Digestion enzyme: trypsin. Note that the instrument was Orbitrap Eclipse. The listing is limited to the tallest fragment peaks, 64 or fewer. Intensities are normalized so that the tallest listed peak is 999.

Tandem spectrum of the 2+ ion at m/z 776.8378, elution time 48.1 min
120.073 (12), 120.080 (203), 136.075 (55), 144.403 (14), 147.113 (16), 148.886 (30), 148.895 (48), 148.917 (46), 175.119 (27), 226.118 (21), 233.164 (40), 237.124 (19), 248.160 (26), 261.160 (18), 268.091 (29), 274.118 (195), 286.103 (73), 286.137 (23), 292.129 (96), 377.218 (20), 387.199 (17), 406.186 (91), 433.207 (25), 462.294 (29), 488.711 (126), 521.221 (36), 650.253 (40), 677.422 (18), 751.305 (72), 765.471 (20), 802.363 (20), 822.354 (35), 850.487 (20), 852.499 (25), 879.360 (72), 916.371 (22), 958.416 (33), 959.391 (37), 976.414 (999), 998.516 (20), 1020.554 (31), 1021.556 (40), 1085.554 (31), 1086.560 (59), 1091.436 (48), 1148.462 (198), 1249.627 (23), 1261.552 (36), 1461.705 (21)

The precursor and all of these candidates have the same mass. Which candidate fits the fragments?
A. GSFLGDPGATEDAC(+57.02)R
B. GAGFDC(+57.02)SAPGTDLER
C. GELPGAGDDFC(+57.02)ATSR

A, which is GSFLGDPGATEDAC(+57.02)R. The b and y ions that match come to 13 for A, 1 for B and 1 for C.

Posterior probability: 0.99
Assignments: 120.080 = immonium F, 175.119 = y1+, 226.118 = internal PGA, 233.164 = internal FL-CO, 261.160 = internal FL, 274.118 = b3-H2O+, 286.137 = internal LGD, 292.129 = b3+, 387.199 = b4-H2O+, 406.186 = y3+, 433.207 = internal FLGD, 488.711 = y9++, 521.221 = y4+, 650.253 = y5+, 751.305 = y6+, 802.363 = b9+, 879.360 = y8+, 958.416 = y9-H2O+, 959.391 = y9-NH3+, 976.414 = y9+, 1091.436 = y10+, 1148.462 = y11+, 1261.552 = y12+